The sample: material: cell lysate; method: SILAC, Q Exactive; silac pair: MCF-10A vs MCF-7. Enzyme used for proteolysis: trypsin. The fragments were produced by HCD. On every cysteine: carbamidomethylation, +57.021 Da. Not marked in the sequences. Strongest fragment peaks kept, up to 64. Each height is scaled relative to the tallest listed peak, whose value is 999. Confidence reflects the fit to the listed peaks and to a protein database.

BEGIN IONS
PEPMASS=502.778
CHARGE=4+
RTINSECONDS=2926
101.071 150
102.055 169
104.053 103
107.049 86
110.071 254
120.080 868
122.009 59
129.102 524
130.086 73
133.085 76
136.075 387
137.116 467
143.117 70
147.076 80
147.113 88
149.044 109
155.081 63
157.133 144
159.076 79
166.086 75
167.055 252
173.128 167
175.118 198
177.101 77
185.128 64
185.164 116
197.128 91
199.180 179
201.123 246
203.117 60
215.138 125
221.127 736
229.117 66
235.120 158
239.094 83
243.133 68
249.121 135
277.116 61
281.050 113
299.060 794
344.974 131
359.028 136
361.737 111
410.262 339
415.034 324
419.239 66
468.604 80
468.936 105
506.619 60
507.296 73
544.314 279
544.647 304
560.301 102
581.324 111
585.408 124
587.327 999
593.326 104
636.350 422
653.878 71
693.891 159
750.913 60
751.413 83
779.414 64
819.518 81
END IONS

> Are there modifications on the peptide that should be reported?
None.

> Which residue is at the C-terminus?
Arginine (R)

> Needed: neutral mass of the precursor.
Applying (m/z − 1.00728) × 4 yields 2007.083 Da.

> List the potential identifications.
  TFEINPRHPLIRDMLR (99%)

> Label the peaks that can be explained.
y1 +R at 175.118 | y3 +ML at 419.239 | y8 2+ at 507.296 | y10 2+ +RH at 653.878 | y11 3+ +P at 468.604 | y12 3+ +N at 506.619 | y13 3+ +I at 544.314 | y14 3+ +E at 587.327 | y15 3+ +F at 636.350 | b2 +TF at 249.121 | y11-NH3 2+ at 693.891 | y12-NH3 2+ at 750.913 | a2 at 221.127 | imm. E at 102.055 | imm. M at 104.053 | imm. H at 110.071 | imm. F at 120.080 | y11 3+ iso1 at 468.936 | y13 3+ iso1 at 544.647 | y12-NH3 2+ iso1 at 751.413

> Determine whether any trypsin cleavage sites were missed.
Yes; the enzyme missed 2, after R7 and R12.

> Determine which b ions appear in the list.
b2.